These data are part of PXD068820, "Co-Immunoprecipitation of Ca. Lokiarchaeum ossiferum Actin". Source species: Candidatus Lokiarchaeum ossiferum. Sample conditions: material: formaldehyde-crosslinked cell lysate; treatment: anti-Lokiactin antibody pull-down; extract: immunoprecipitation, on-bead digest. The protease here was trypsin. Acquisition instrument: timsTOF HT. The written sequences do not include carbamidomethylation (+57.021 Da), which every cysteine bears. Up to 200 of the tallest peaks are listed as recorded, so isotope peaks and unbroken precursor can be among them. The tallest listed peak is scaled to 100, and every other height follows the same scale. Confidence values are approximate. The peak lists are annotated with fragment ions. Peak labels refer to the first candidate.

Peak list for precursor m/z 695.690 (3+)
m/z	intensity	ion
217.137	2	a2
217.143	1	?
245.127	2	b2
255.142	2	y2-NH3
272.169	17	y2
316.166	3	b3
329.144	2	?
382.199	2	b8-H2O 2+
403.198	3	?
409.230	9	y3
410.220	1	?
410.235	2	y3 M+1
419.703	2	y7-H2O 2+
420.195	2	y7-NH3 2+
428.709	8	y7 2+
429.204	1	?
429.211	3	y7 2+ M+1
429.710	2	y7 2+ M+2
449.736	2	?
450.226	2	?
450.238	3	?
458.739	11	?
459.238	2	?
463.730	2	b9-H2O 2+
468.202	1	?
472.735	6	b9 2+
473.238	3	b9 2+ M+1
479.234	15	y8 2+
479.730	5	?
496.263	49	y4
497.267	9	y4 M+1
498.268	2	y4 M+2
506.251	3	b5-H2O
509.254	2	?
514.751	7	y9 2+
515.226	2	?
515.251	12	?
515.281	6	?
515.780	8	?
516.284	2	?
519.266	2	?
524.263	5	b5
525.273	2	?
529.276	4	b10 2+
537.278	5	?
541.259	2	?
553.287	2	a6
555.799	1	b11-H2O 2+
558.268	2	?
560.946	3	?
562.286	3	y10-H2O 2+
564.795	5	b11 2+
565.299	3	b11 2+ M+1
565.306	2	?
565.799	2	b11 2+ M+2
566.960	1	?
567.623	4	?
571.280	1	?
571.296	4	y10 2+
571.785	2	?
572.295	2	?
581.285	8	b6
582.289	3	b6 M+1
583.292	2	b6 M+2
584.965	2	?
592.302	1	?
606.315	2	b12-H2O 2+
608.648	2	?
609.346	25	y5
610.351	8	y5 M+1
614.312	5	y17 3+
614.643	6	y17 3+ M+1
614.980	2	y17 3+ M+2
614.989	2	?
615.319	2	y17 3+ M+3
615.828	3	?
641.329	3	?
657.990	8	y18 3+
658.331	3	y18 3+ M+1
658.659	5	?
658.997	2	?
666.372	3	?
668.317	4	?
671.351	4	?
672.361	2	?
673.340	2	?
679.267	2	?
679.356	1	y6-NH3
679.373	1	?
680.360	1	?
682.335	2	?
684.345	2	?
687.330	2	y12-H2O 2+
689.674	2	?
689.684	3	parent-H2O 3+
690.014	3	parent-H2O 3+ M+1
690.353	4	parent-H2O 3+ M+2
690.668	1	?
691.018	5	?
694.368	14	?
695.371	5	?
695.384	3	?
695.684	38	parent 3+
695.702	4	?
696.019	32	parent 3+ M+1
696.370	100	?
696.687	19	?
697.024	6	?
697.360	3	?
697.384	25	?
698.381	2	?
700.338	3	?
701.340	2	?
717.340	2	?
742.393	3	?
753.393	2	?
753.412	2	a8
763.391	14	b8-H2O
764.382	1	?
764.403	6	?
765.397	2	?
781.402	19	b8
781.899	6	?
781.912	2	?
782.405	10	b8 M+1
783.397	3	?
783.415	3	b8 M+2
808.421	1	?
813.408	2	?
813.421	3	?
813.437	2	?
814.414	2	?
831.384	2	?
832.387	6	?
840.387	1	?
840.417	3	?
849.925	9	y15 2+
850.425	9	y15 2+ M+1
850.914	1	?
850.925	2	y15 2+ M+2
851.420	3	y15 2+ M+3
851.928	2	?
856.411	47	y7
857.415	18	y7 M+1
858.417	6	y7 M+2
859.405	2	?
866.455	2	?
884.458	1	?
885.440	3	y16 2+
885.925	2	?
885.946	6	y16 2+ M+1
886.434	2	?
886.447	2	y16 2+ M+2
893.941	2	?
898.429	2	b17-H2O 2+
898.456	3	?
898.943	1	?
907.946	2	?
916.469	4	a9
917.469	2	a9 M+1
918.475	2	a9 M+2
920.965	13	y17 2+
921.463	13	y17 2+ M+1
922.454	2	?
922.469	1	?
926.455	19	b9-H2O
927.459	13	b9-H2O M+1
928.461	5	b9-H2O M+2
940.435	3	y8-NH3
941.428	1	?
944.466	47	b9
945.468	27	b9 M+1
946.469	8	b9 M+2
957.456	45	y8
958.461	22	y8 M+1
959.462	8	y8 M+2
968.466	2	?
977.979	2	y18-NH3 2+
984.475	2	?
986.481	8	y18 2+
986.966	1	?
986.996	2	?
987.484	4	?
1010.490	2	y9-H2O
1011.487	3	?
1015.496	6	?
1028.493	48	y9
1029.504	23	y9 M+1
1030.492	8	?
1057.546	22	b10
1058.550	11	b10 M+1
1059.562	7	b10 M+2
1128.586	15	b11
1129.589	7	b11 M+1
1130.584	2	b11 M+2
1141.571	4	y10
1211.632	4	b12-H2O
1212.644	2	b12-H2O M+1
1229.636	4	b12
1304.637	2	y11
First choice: IMAAHGLSYIATCSISHPR
Probability: 99%
Formula: C90H145N27O26S2
Calculated monoisotopic mass: 2084.0296 Da
Cleavages seen: 15 of 18
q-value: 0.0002
Protein match: Pyruvate synthase subunit PorB (NEF87_002288, A0ABY6HR71)
Taxon: Candidatus Lokiarchaeum
Observed mass: 2084.048 Da